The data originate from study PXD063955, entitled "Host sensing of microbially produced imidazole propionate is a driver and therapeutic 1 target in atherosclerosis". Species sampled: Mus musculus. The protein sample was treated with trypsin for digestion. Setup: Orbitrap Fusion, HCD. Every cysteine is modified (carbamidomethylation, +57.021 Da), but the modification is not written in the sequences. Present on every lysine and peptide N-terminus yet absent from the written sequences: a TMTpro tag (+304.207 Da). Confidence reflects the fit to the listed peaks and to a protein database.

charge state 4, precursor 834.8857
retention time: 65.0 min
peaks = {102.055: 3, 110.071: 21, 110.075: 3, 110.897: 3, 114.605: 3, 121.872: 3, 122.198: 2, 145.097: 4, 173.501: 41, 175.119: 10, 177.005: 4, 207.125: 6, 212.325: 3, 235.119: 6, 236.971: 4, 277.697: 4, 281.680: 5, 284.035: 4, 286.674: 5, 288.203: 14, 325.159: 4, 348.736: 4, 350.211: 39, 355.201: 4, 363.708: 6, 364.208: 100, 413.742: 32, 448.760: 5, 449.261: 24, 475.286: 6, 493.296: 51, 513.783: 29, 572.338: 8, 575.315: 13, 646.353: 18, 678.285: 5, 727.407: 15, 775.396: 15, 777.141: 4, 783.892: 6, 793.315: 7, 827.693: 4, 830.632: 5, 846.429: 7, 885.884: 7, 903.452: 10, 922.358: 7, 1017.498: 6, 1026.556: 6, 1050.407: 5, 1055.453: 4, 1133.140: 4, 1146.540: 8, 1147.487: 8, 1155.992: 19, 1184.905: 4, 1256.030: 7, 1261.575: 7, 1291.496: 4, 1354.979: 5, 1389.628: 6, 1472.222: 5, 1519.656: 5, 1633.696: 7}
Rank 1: STPHVAEPAENEHDEQDENGAEASAELR
Est. probability: 99%
Modified residues: only the fixed ones
Calculated mass: 3335.5099 Da
Error: +1.1 ppm
Intensity explained: 70%
Bond coverage: 18 of 27
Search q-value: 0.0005
From protein: Moesin (Msn, P26041)
Precursor neutral mass: 3335.514 Da
Cleavage: one end was not made by the enzyme
Peaks accounted for: [(102.06, "imm E"), (110.07, "imm H"), (175.12, "y1"), (207.13, "int. PH-CO"), (235.12, "int. PH"), (288.20, "y2"), (355.20, "b4-H2O++"), (364.21, "b4++"), (413.74, "b5++"), (449.26, "b6++"), (475.29, "b2-H2O"), (493.30, "b2"), (513.78, "b7++"), (572.34, "b3-H2O"), (575.32, "y5"), (646.35, "y6"), (678.29, "int. PAENEH"), (727.41, "b4"), (775.40, "y7"), (783.89, "b12++"), (830.63, "prec-NH3++++"), (846.43, "y8"), (885.88, "y16++"), (903.45, "y9"), (1017.50, "y10"), (1026.56, "b7"), (1146.54, "y11"), (1147.49, "y21-NH3++"), (1155.99, "y21++"), (1256.03, "y23++"), (1261.58, "y12"), (1389.63, "y13"), (1633.70, "y15")]